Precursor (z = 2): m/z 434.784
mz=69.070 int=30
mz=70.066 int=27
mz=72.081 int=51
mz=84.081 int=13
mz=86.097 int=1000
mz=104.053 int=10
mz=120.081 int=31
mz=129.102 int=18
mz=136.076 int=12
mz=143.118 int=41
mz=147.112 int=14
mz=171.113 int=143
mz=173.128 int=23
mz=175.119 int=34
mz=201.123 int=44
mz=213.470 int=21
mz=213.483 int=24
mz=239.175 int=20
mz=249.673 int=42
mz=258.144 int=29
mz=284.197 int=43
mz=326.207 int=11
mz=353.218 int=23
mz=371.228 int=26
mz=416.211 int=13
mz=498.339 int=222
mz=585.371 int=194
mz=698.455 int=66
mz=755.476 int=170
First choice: IGLSPILR (confident)
Monoisotopic mass: 867.5542 Da; Matched intensity: 89%; Cleavages seen: 5 of 7; Protein match: uracil phosphoribosyltransferase (CNAG_02344, J9VUW0); Taxon: Cryptococcus neoformans; Neutral mass: 867.553 Da; Residues the ladder does not order: P5-L7
Peak labels:
* 70.066 = imm(P)
* 86.097 = imm(L/I)
* 143.118 = a2
* 171.113 = b2
* 173.128 = internal LS-CO
* 175.119 = y1
* 201.123 = internal LS
* 249.673 = y4++
* 258.144 = internal GLS
* 284.197 = b3
* 353.218 = b4-H2O
* 371.228 = b4
* 498.339 = y4
* 585.371 = y5
* 698.455 = y6
* 755.476 = y7

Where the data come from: Sample origin: Cryptococcus neoformans VNI. The sample: strain: clinical isolate 2807 (VNI); material: cytoplasmic protein extract of yeast cells; medium: minimal medium. Digestion: trypsin. Note that the instrument was Q Exactive HF.